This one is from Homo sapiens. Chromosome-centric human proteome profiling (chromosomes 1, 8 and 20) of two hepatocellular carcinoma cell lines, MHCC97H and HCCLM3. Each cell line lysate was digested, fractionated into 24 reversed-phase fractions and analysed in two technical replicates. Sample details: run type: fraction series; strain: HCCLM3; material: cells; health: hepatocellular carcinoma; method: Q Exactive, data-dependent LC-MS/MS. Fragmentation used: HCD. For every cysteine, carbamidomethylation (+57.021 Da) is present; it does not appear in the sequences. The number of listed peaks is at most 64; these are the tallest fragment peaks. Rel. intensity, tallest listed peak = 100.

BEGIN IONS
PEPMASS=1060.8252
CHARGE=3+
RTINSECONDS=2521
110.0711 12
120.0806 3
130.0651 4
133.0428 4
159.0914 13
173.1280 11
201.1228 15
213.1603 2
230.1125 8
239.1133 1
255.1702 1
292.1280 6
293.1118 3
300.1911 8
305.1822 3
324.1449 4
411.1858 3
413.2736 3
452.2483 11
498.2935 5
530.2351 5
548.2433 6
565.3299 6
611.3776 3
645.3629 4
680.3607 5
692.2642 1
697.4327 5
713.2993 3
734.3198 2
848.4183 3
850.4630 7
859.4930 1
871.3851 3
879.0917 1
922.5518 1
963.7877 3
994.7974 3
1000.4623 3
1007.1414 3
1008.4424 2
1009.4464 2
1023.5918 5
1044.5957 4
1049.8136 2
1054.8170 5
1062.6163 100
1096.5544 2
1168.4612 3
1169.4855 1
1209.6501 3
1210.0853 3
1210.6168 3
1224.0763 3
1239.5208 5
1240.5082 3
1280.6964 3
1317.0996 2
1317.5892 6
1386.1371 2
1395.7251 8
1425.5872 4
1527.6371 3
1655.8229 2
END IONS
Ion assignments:
411.1858 y3
548.2433 y4
734.3198 y5
871.3851 y6
1008.4424 y7
1168.4612 y8
1239.5208 y9
1425.5872 y10
713.2993 y10(2+)
201.1228 b2
300.1911 b3
413.2736 b4
697.4327 b6
922.5518 b8
1023.5918 b9
1209.6501 b10
1280.6964 b11
1395.7251 b12
1224.0763 b20(2+)
1317.0996 b21(2+)
292.1280 y2-18
293.1118 y2-17
530.2351 y4-18
173.1280 a2
1054.8170 p-18(3+)
110.0711 Imm-H
133.0428 Imm-C(cam)
159.0914 Imm-W
1009.4464 y7 isotope
Proposed peptide: SLVLQRPQTWADCVTWACHHWHTQY
Confidence in the match: high
Runners-up: none in contention
Molecular formula: C143H202N42O38S2
Calculated mass: 3179.4607 Da
Cleavages seen: 17 of 24
Source protein: Ubiquitin-like modifier-activating enzyme 1 (UBA1, P22314)
Taxon: Homo sapiens
Precursor neutral mass: 3179.454 Da
Stretches of unproven order: S1-L2, Q5-R6, P7-Q8, C13-T15, T23-Y25